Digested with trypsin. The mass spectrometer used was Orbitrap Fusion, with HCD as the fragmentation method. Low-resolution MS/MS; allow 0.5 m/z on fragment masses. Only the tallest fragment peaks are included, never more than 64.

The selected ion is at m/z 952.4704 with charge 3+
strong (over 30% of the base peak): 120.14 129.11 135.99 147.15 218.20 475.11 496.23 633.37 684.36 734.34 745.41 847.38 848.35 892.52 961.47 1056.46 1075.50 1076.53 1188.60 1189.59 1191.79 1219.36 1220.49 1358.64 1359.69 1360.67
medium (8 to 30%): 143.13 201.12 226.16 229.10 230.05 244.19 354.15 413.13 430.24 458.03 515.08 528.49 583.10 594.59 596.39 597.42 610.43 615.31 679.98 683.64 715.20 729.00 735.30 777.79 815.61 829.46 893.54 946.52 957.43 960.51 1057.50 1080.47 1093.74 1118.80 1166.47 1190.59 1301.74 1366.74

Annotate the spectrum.
mz,ion
147.15,y(1)
218.20,y(2)
496.23,y(4)
633.37,y(5)
734.34,y(6)
847.38,y(7)
960.51,y(8)
1075.50,y(9)
1188.60,y(10)
1301.74,y(11)
1358.64,y(12)
679.98,y(12)^2+
745.41,y(13)^2+
475.11,b(5)
957.43,b(9)
1056.46,b(10)
610.43,b(11)^2+
1366.74,b(12)
683.64,b(12)^2+
777.79,b(14)^2+
129.11,y(1)-H2O
201.12,y(2)-NH3
615.31,y(5)-H2O
829.46,y(7)-H2O
458.03,b(5)-NH3
946.52,precursor-H2O^3+
120.14,imm F
135.99,imm Y
735.30,y(6) 13C
1076.53,y(9) 13C
1189.59,y(10) 13C
1359.69,y(12) 13C

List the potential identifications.
SSDNAPQKEVYFMGLIDILTHYDAK - secure

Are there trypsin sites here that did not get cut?
Missed cleavage count: 1; located after K8.